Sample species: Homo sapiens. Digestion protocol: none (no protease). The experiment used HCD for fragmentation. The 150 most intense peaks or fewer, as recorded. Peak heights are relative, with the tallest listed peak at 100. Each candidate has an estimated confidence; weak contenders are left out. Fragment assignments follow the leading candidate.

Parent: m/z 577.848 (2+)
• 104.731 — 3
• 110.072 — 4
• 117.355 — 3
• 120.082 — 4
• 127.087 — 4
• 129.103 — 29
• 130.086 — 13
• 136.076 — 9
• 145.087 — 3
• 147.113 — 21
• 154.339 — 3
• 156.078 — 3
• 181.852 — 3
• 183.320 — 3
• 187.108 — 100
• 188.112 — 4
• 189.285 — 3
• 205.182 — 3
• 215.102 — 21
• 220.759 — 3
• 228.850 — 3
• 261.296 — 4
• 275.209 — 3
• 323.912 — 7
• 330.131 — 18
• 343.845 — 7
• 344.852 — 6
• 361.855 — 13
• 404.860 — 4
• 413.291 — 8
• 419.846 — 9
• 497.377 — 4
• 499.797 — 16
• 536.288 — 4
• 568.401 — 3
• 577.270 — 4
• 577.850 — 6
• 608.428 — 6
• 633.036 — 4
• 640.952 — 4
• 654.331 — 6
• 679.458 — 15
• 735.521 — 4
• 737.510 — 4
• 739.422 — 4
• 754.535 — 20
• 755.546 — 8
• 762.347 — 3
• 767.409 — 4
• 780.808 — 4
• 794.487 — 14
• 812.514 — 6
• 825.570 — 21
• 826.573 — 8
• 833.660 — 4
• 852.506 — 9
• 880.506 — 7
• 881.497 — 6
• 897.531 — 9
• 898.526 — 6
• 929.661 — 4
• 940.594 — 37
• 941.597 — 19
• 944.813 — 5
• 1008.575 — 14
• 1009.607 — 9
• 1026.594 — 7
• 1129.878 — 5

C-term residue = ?
K = lysine.

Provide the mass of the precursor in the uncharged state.
The value is 1153.681 Da, the product of (m/z − 1.00728) and 2.

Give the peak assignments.
129.103,y1-18
130.086,y1-17
147.113,y1
187.108,a2
188.112,a2 isotope
215.102,b2
275.209,y2
330.131,b3
413.291,y7^2
577.850,precursor^2
608.428,internal PRLLK
654.331,b6
737.510,y6-17
754.535,y6
767.409,b7
825.570,y7
826.573,y7 isotope
880.506,b8
940.594,y8
941.597,y8 isotope
1008.575,b9

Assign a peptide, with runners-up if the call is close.
DVDAPRLLKK (very high)

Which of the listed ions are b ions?
b2, b3, b6, b7, b8 and b9.

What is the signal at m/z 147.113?
Ion: y1. m/z: 147.113. Corresponds to the last residue (K), charge 1+.

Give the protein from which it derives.
SEC14-like protein 1 (SEC14L1, Q92503), residues 62 to 71.